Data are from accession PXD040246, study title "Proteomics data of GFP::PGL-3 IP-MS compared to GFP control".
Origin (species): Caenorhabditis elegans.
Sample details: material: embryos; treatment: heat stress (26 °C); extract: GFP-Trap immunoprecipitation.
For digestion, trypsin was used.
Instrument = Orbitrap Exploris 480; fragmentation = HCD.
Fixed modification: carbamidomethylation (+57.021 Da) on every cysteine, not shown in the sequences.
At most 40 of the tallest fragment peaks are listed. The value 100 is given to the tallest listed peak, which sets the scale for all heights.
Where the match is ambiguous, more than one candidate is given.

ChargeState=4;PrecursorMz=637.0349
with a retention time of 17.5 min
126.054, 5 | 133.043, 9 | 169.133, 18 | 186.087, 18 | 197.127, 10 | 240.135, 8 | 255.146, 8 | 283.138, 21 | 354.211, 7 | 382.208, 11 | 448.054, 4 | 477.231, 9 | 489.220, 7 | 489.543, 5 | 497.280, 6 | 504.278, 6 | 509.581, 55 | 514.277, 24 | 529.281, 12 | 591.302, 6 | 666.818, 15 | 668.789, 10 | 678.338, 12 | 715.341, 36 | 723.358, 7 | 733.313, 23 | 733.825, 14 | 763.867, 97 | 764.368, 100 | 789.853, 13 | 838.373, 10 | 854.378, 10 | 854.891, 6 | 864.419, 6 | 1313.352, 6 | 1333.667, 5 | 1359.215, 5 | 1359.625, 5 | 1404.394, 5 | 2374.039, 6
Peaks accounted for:
y4	504.278
y5 +S	591.302
y6 +S	678.338
y7 +C	838.373
b13²⁺	668.789
b14²⁺ +E	733.313
b14³⁺	489.220
b15²⁺ +L	789.853
b16²⁺ +E	854.378
imm C(cam)	133.043
Best match: RKPSAAGGDHDDEELECSSIESR
Match confidence: 90%
PTMs: only the fixed ones; Elemental formula: C100H161N33O43S; Theoretical neutral mass: 2544.1147 Da; Explained intensity: 17%; Bond coverage: 7 of 22; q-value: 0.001; From protein: Zinc finger protein ztf-6 (ztf-6, G5EC77); Position in protein: 114-136; Measured neutral mass: 2544.110 Da; Order not shown by the fragments: R1-E13, I20-R23